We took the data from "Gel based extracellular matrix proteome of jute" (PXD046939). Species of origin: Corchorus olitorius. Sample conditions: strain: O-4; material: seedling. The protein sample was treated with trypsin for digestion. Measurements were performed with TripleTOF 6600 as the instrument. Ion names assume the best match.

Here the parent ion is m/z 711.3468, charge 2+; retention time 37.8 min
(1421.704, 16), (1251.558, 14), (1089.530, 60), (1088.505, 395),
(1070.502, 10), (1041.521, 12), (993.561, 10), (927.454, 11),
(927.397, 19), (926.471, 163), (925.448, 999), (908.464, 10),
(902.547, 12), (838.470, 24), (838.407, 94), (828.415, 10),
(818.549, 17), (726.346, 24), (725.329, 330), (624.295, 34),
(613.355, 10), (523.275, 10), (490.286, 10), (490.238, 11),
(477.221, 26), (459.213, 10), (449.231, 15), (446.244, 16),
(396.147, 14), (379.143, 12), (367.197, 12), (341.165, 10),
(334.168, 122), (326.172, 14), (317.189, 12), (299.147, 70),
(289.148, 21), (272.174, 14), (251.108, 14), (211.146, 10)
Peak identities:
  317.189 y3
  477.221 y4
  624.295 y5
  725.329 y6
  838.407 y7
  925.448 y8
  1088.505 y9
  1251.558 y10
  334.168 b3
  459.213 y4-18
  1070.502 y9-18
  927.454 b8-18
  379.143 int FC(cam)A
  449.231 int SLTF
Putative peptide: GLYYSLTFC(cam)AAR [confident]
Mods: carbamidomethylation on C9 | Chemical formula: C65H96N16O18S | Calculated mass: 1420.6809 Da | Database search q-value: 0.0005 | Protein match: DUF642 domain-containing protein (COLO4_23985, A0A1R3IDP8) | Protein positions: 105-116 | Protein's organism: Corchorus olitorius | Residues the ladder does not order: G1-L2, A10-R12